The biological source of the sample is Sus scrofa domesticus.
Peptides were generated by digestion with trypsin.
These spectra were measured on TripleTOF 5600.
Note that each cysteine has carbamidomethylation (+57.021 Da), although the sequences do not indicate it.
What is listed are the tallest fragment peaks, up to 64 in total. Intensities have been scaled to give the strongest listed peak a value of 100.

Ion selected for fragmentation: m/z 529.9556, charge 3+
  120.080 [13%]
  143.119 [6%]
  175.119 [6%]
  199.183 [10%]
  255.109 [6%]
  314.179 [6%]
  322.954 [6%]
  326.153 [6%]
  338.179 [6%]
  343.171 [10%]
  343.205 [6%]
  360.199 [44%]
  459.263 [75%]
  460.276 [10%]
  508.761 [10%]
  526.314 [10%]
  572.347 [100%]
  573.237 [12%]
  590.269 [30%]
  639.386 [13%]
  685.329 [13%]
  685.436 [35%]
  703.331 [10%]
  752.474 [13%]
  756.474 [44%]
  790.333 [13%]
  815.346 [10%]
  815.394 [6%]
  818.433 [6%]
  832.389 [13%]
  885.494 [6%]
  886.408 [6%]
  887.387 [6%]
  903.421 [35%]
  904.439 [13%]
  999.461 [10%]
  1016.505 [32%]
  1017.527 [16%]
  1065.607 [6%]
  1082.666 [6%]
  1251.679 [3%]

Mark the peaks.
175.119 is y1 +R, 360.199 is y3 +AN, 459.263 is y4 +V, 572.347 is y5 +L, 685.436 is y6 +L, 756.474 is y7 +A, 590.269 is b5, 703.331 is b6 +L, 832.389 is b7 +E, 903.421 is b8 +A, 1016.505 is b9 +L, 343.171 is y3-NH3, 573.237 is b5-NH3, 685.329 is b6-H2O, 815.346 is b7-NH3, 886.408 is b8-NH3

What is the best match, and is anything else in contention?
1. ISM[Oxidation]QNLEALLVANR - 0.99